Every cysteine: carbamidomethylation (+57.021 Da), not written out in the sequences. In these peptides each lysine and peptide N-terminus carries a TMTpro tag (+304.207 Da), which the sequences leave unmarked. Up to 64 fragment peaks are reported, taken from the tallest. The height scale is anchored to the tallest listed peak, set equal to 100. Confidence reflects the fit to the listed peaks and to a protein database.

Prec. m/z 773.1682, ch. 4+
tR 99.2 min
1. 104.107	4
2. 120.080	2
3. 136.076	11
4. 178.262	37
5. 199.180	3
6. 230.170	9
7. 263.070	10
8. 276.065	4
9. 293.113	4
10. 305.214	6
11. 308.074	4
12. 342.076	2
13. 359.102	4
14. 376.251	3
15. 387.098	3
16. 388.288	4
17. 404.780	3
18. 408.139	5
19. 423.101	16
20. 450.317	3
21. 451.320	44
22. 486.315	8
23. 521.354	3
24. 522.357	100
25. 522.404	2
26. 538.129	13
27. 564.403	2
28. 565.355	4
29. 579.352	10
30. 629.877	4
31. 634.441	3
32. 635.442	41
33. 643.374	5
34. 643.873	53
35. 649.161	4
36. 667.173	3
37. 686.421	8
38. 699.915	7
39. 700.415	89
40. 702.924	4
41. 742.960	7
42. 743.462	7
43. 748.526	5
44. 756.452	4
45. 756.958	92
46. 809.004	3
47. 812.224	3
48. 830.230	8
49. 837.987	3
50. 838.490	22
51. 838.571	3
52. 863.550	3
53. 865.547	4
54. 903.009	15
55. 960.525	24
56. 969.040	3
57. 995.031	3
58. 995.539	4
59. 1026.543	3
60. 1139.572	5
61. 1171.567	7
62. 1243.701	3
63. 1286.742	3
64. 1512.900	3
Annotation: y1 at 451.320 | y2 at 522.357 | y3 at 635.442 | y4 at 748.526 | y5 at 863.550 | b1 at 376.251 | b2^2 at 404.780 | b3^2 at 486.315 | b4^2 at 579.352 | b5 at 1286.742 | b5^2 at 643.873 | b6^2 at 700.415 | b7 at 1512.900 | b7^2 at 756.958 | b8^2 at 838.490 | b9^2 at 903.009 | b10^2 at 960.525 | b13^2 at 1171.567 | int(M(ox)D) at 263.070 | int(DC) at 276.065 | int(YE) at 293.113 | int(CM(ox)) at 308.074 | int(YED) at 408.139 | int(DCM(ox)) at 423.101 | int(DCM(ox)D) at 538.129 | imm Y at 136.076 | cleaved tag at 305.214
Putative peptide: AKYWELIYEDCM(ox)DLIAK - 99%
Modifications: oxidation on M12
Bond coverage: 15 of 16
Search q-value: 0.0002
Source protein: Citrate synthase, mitochondrial (Cs, Q9CZU6)
Position in protein: 192-208
Observed mass: 3088.644 Da
Order taken from the database: C11-M12

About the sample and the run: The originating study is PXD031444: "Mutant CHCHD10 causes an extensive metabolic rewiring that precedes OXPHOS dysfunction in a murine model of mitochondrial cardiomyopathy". Origin (species): Mus musculus. Conditions of this sample: material: heart. Proteolytic enzyme: trypsin. Spectra from Orbitrap Fusion Lumos, fragmentation method HCD.